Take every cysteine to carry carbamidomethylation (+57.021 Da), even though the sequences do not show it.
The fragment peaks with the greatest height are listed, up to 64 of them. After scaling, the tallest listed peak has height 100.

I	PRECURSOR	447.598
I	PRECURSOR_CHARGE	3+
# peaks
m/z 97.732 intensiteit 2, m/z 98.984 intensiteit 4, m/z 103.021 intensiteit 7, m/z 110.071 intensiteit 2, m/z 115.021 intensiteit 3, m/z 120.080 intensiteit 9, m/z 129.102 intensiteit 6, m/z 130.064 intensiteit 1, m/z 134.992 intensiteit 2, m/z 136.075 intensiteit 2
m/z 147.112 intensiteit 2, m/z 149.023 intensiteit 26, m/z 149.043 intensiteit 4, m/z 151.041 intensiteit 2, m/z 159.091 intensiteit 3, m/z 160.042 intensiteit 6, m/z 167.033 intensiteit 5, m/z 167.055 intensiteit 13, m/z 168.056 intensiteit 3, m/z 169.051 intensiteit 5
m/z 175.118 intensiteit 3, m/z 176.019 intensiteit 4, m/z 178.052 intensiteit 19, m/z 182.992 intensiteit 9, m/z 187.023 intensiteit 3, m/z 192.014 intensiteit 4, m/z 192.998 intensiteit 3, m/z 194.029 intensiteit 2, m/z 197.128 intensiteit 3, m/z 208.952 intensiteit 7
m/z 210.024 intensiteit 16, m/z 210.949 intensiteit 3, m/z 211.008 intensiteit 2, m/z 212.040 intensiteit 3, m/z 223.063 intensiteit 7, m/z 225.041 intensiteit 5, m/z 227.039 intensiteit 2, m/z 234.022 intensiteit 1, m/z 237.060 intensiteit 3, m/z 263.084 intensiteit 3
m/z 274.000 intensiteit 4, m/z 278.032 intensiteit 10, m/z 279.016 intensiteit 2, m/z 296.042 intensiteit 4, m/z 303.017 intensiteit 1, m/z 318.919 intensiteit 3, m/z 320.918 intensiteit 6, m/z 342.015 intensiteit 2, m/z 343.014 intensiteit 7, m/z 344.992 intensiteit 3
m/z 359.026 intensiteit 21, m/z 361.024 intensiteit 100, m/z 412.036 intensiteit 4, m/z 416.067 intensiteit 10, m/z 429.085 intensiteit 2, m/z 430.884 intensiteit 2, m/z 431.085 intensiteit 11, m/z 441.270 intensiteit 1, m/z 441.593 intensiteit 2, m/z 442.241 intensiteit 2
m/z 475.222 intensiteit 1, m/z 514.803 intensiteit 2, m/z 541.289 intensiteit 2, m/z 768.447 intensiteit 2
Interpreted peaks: 147.112 -> y1, 541.289 -> y4, 768.447 -> y6, 441.270 -> y7(2+), 514.803 -> y8(2+), 129.102 -> y1-H2O, 442.241 -> b4-H2O, 441.593 -> prec-H2O(3+), 110.071 -> imm(H), 120.080 -> imm(F), 159.091 -> imm(W)
Peptide candidates:
  QLAFIVKHWAK [0.90]
Chemical formula: C66H101N17O13; Intensity explained: 8%; Bonds covered: 5 of 10; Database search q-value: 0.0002; Precursor neutral mass: 1339.772 Da; Stretches of unproven order: Q1-A3, V6-K7, H8-A10

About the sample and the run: Organism of origin: Arabidopsis thaliana. The proteins were cleaved with trypsin.